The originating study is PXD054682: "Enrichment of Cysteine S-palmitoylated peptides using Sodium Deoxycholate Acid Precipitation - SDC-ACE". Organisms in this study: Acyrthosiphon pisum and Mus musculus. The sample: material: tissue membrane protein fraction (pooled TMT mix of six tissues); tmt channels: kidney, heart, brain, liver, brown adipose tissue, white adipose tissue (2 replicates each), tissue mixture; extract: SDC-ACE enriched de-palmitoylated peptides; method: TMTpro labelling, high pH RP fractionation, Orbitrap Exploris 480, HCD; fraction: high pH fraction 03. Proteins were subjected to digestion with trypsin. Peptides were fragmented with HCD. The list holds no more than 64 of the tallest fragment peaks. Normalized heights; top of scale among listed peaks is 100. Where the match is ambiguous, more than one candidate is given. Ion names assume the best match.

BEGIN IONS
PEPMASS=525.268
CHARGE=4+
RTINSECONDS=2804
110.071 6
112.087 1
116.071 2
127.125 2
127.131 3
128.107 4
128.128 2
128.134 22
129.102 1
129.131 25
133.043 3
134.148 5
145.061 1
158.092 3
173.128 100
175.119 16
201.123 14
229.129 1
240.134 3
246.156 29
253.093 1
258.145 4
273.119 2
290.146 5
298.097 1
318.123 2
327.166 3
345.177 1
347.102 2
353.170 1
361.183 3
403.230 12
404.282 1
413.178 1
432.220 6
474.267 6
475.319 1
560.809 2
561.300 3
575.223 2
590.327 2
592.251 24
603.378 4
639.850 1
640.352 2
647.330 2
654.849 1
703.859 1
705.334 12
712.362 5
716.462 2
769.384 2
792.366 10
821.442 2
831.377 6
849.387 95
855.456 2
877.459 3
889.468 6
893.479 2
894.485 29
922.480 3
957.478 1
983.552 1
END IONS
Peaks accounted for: 110.071 is imm H; 112.087 is imm R-NH3; 158.092 is y1-NH3; 175.119 is y1; 273.119 is y2-NH3; 290.146 is y2; 403.230 is y3; 474.267 is y4; 561.300 is y5; 590.327 is b10++; 654.849 is b11++; 712.362 is b12++; 769.384 is b13++; 889.468 is y15-NH3++
Match: STDHKELRVLEDNSALDR
Assignment confidence: 0.90
Mods: none
Formula: C86H144N28O33
Cleavages seen: 8 of 17
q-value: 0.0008
Protein match: Dipeptidyl peptidase 4 (Dpp4, P28843)
Protein positions: 479-496
Organism: Mus musculus
Residues whose order the peaks leave open: S1-L10